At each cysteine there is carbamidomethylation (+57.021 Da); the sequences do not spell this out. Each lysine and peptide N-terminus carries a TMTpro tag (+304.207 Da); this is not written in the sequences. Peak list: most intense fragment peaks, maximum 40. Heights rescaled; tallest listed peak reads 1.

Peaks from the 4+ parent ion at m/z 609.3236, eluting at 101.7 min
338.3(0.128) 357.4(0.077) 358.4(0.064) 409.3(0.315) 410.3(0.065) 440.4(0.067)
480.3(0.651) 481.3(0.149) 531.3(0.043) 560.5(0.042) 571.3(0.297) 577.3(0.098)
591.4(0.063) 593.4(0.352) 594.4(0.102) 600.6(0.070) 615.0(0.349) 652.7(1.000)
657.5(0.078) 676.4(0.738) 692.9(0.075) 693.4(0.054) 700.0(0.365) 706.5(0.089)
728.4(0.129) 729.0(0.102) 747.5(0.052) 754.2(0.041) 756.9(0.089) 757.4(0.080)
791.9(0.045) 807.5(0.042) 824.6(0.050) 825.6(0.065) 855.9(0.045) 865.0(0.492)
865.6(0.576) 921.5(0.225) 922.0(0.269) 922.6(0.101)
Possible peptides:
- NPDVFDHLAAAGSELLAAYR, probability 0.99
Modified residues: only the fixed ones | Calculated monoisotopic mass: 2433.2613 Da | Explained intensity: 40% | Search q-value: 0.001 | Protein match: DUF5304 domain-containing protein (KY5_2112c, A0A291Q5Q9) | Location: 96-115
Ions assigned: y2 at 338.3, y3 at 409.3, y3 iso1 at 410.3, y4 at 480.3, y4 iso1 at 481.3, y5 at 593.4, y5 iso1 at 594.4, b9++ at 657.5, b10++ at 692.9, y6 at 706.5, b11++ at 728.4, b12++ at 756.9, b14-H2O++ at 855.9, b14++ at 865.0, b15++ at 922.0, y8 at 922.6

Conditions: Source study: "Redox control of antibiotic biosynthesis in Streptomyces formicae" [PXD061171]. The analysed material came from Streptomyces formicae. Recorded for this sample: material: whole-cell biomass; medium: SFM agar; time: 5 days growth. Digestion enzyme: trypsin. Peptides were fragmented with CID and the spectra were recorded on Orbitrap Eclipse. The fragment scans are low resolution (about ±0.5 m/z).